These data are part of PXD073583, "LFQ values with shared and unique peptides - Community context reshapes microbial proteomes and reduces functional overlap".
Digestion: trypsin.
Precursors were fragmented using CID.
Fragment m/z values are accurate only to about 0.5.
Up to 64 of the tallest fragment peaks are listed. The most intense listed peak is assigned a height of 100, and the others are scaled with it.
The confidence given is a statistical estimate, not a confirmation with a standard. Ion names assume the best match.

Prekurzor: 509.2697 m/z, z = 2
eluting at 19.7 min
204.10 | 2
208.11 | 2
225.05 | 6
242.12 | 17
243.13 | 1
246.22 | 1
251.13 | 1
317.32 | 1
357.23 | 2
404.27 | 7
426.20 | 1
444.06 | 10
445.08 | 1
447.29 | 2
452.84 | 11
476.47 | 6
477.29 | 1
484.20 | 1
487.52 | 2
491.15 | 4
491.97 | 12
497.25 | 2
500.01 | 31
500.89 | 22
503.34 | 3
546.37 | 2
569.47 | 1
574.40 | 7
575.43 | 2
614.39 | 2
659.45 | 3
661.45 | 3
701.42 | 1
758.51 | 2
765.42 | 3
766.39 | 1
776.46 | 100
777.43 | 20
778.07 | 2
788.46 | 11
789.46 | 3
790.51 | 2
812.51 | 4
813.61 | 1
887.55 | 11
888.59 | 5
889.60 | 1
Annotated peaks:
mz,ion
225.05,b(2)-NH3+
242.12,b(2)+
246.22,y(2)+
404.27,y(4)+
444.06,y(9)-H2O++ or b(4)+
452.84,y(9)++
497.25,b(5)-H2O+
500.01,p-H2O++
503.34,y(5)+
574.40,y(6)+
575.43,y(6)+ isotope
614.39,b(6)+
661.45,y(7)+
701.42,b(7)+
776.46,y(8)+
777.43,y(8)+ isotope
887.55,y(9)-NH3+
888.59,y(9)-NH3+ isotope
Possible identities: {"LQN[Deamidated]SAVSAAR": "99%"}
Modifications: deamidation on N3 | Calculated monoisotopic mass: 1016.5251 Da | Protein: Acetyl-CoA carboxylase, carboxyltransferase component (SAMN02745229_02303, A0A1M5ZIK5) | Location: 425-434 | Neutral mass: 1016.525 Da | Order not shown by the fragments: A9-R10